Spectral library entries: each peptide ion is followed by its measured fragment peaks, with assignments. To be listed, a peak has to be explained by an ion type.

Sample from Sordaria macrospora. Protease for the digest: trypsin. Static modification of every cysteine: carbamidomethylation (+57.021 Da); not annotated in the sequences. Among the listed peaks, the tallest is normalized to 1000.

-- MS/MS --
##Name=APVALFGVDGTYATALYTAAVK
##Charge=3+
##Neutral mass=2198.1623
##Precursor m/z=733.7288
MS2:
155.081  63 <internal-AT-H2O>
157.133  40 <internal-AL-CO>
169.097  142 <b2>
169.133  89 <internal-PV-CO>
173.092  122 <internal-AT>
185.128  44 <internal-AL>
197.128  59 <internal-PV>
226.118  36 <internal-ATA-H2O>
244.128  84 <internal-ATA>
246.181  116 <y2>
268.165  248 <b3>
317.219  106 <y3>
318.144  194 <internal-TYA-H2O>
336.155  58 <internal-TYA>
339.201  262 <b4>
343.196  31 <internal-TAAV>
381.249  107 <internal-PVAL>
388.255  182 <y4>
407.190  93 <internal-YATA>
419.191  61 <internal-FGVD>
424.290  115 <a5>
452.286  330 <b5>
489.303  334 <y5>
528.319  29 <internal-PVALF>
599.354  194 <b6>
652.366  1000 <y6>
656.376  165 <b7>
755.445  251 <b8>
765.450  888 <y7>
836.486  631 <y8>
870.470  164 <b9>
937.535  757 <y9>
990.554  186 <y10-H2O>
1008.569  479 <y10>
1010.528  880 <b11-H2O>
1028.542  458 <b11>
1153.625  56 <y11-H2O>
1154.615  84 <y11-NH3>
1171.642  37 <y11>
1173.584  131 <b12-H2O>
1191.603  71 <b12>
Probability: 98%

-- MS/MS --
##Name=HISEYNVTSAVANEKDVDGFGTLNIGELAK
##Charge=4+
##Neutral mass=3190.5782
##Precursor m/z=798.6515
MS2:
223.155  350 <a2>
228.134  117 <internal-LN>
251.150  388 <b2>
278.113  68 <internal-YN>
300.154  111 <internal-IGE>
331.232  240 <y3>
372.669  86 <b6^2>
414.199  99 <internal-VANE>
460.274  86 <y4>
463.718  73 <b8-H2O^2>
467.223  238 <b4>
517.298  1000 <y5>
630.282  285 <b5>
630.388  378 <y6>
727.405  65 <y7-NH3>
744.429  584 <y7>
843.398  992 <b7>
857.508  561 <y8>
926.430  167 <b8-H2O>
929.443  76 <b17^2>
944.441  431 <b8>
958.571  172 <y9>
997.550  179 <y10-H2O>
1013.451  402 <b9-H2O>
1015.590  782 <y10>
1031.479  96 <b9>
1084.499  631 <b10-H2O>
1102.514  558 <b10>
1117.507  63 <b21^2>
1201.603  524 <b11>
1219.667  283 <y12>
1272.607  239 <b12>
1317.664  76 <y13-NH3>
1334.684  74 <y13>
1515.680  84 <b14>
Probability: 99%

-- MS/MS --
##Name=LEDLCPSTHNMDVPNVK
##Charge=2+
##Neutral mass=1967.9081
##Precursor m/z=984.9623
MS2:
147.113  59 <y1>
212.103  177 <internal-PN>
215.139  53 <a2>
243.133  106 <b2>
246.180  98 <y2>
274.122  54 <internal-LC>
311.170  130 <internal-VPN>
343.198  30 <y3-NH3>
358.160  471 <b3>
360.224  52 <y3>
389.148  55 <internal-DLC>
440.250  66 <y4-NH3>
443.249  120 <a4>
457.276  783 <y4>
471.245  142 <b4>
518.191  115 <internal-EDLC>
556.344  315 <y5>
603.280  51 <a5>
631.275  73 <b5>
668.281  32 <internal-PSTHNM>
669.826  162 <y12^2>
671.371  45 <y6>
741.329  41 <y13-NH3^2>
749.844  118 <y13^2>
802.409  58 <y7>
806.388  49 <y14^2>
863.898  42 <y15^2>
916.452  129 <y8>
1053.503  154 <y9>
1154.567  66 <y10>
1167.515  60 <b10>
1241.588  74 <y11>
1298.543  48 <b11>
1320.634  57 <y12-H2O>
1321.610  58 <y12-NH3>
1338.645  1000 <y12>
1396.551  32 <b12-NH3>
1413.576  411 <b12>
1484.651  80 <a13>
1495.620  31 <b13-NH3>
1498.675  157 <y13>
1512.645  437 <b13>
1723.739  40 <b15>
1726.786  28 <y15>
Probability: 99%

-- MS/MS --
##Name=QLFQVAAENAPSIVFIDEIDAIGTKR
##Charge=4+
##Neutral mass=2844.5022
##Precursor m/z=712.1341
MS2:
201.087  70 <internal-AE>
201.123  37 <internal-SI>
226.082  93 <internal-EN-H2O>
242.149  50 <b2>
244.093  64 <internal-EN>
247.145  46 <internal-VF>
276.134  100 <internal-FQ>
280.165  173 <internal-PSI-H2O>
298.176  252 <internal-PSI>
315.129  111 <internal-AEN>
358.163  52 <internal-IDE>
372.191  54 <b3-NH3>
386.167  61 <internal-AAEN>
389.218  90 <b3>
397.246  139 <internal-PSIV>
461.283  202 <y4>
499.264  62 <b4-H2O>
500.251  110 <b4-NH3>
517.274  107 <b4>
544.311  118 <internal-PSIVF>
574.369  98 <y5>
598.329  47 <b5-H2O>
599.320  158 <b5-NH3>
616.344  159 <b5>
645.405  284 <y6>
669.366  52 <b6-H2O>
670.359  116 <b6-NH3>
687.384  146 <b6>
740.400  49 <b7-H2O>
741.392  76 <b7-NH3>
758.421  96 <b7>
760.431  355 <y7>
869.446  71 <b8-H2O>
873.515  176 <y8>
1001.496  49 <b9>
1002.551  255 <y9>
1054.519  145 <b10-H2O>
1072.533  36 <b10>
1117.586  720 <y10>
1230.667  543 <y11>
1377.738  962 <y12>
1476.807  385 <y13>
1589.863  137 <y14>
1676.919  191 <y15>
1773.960  1000 <y16>
Probability: 99%

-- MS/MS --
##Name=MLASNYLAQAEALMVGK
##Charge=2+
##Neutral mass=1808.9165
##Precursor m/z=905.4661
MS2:
129.102  103 <y1-H2O>
136.076  35 <immonium Y>
147.113  67 <y1>
185.129  36 <internal-LA>
202.083  71 <internal-SN>
204.135  452 <y2>
217.137  869 <a2>
245.132  532 <b2>
272.160  35 <internal-LAS>
273.119  114 <internal-ASN>
303.202  301 <y3>
316.169  328 <b3>
365.145  129 <internal-SNY>
434.246  345 <y4>
436.183  99 <internal-ASNY>
500.216  143 <b5-NH3>
547.328  195 <y5>
618.365  233 <y6>
662.290  34 <b6-H2O>
663.281  135 <b6-NH3>
680.308  134 <b6>
747.402  240 <y7>
818.443  307 <y8>
928.493  34 <y9-H2O>
929.476  184 <y9-NH3>
946.501  400 <y9>
992.478  35 <b9>
1017.538  1000 <y10>
1130.622  702 <y11>
1293.690  315 <y12>
1407.732  161 <y13>
1494.769  235 <y14>
1565.812  162 <y15>
Probability: 99%

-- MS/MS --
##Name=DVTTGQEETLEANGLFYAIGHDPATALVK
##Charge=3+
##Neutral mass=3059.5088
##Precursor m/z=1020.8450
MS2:
215.102  223 <b2>
246.181  114 <y2>
258.108  48 <internal-QE>
259.092  42 <internal-EE>
287.135  120 <internal-TGQ>
298.139  230 <b3-H2O>
316.150  159 <b3>
359.266  90 <y3>
388.182  142 <internal-TTGQ>
399.187  287 <b4-H2O>
416.177  55 <internal-TGQE>
430.302  74 <y4>
456.208  110 <b5-H2O>
602.275  112 <b6>
699.439  820 <y7>
731.316  99 <b7>
814.464  159 <y8>
951.518  240 <y9>
985.504  47 <y19-NH3^2>
1008.546  1000 <y10>
1050.545  133 <y20^2>
1101.071  168 <y21^2>
1121.637  438 <y11>
1165.599  109 <y22^2>
1166.105  288 <y22^2 iso1>
1192.667  395 <y12>
1221.601  120 <y23-NH3^2>
1230.108  118 <y23^2>
1285.635  50 <y24-NH3^2>
1322.650  121 <y25^2>
1355.725  430 <y13>
1502.787  448 <y14>
1786.957  54 <y17>
1857.983  499 <y18>
1987.036  711 <y19>
2312.147  162 <y22-H2O>
Probability: 99%